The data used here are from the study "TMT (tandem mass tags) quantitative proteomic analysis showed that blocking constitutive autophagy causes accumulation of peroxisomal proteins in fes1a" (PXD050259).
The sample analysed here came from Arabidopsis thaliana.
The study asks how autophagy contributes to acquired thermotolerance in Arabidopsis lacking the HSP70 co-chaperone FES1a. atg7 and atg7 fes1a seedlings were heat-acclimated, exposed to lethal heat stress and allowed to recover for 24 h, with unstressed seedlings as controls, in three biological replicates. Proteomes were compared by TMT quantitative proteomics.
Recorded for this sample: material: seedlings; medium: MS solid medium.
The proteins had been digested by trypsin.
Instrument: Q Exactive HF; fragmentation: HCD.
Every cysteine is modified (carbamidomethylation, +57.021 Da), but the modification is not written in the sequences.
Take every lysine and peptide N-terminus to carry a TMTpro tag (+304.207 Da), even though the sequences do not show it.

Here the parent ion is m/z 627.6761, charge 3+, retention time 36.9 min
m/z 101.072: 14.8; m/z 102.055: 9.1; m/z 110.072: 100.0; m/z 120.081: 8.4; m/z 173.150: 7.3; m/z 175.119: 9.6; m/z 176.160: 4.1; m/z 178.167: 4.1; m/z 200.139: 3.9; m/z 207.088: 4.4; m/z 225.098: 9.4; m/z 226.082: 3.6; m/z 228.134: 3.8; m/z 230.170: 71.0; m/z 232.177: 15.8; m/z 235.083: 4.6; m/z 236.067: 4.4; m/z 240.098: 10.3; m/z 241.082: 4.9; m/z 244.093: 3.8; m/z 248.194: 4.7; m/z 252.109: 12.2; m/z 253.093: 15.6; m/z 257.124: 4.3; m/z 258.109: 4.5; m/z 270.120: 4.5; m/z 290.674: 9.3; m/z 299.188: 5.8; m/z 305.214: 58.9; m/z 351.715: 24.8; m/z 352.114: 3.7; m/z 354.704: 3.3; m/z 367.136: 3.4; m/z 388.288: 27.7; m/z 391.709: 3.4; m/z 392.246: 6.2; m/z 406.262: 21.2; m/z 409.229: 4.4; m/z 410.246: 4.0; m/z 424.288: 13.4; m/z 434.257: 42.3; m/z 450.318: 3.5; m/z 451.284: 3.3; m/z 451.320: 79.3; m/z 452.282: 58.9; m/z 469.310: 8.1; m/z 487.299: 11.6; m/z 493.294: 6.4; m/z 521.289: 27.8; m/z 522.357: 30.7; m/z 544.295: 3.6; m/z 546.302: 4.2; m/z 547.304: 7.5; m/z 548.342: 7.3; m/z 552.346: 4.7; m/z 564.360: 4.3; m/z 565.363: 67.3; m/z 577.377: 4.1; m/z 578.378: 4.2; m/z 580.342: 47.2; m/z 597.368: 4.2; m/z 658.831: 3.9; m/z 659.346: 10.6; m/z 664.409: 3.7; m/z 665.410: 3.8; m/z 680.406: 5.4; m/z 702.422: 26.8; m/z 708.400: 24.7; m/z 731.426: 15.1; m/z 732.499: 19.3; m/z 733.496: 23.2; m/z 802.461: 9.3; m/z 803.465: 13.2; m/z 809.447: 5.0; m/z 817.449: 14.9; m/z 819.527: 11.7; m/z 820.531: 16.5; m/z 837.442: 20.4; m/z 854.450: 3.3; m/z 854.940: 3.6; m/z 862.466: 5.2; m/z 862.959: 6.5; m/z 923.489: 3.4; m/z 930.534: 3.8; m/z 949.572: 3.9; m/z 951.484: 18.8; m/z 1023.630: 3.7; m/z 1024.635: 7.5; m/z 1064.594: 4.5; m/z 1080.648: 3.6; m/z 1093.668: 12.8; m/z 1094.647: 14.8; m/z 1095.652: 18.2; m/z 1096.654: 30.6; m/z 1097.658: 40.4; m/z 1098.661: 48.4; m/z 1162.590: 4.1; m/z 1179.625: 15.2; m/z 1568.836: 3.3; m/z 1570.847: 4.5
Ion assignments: 451.320 [y1]; 565.363 [y2]; 702.422 [y3]; 351.715 [y3^2]; 817.449 [y4]; 409.229 [y4^2]; 930.534 [y5]; 452.282 [b1]; 580.342 [b2]; 708.400 [b3]; 837.442 [b4]; 951.484 [b5]; 658.831 [b8^2]; 548.342 [y2-NH3]; 424.288 [a1]; 552.346 [a2]; 680.406 [a3]; 809.447 [a4]; 923.489 [a5]; 367.136 [internal DHN]; 101.072 [Imm-Q]; 102.055 [Imm-E]; 110.072 [Imm-H]; 120.081 [Imm-F]; 305.214 [whole tag]
Putative peptide: FQQENLDHNK
P(correct): 0.99
Competing matches: none close
Modifications: only the fixed ones
Elemental formula: C70[13C]14H131N19[15N]4O25
Mass error: +1.4 ppm
Intensity explained: 43%
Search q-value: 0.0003
Residues the ladder does not order: none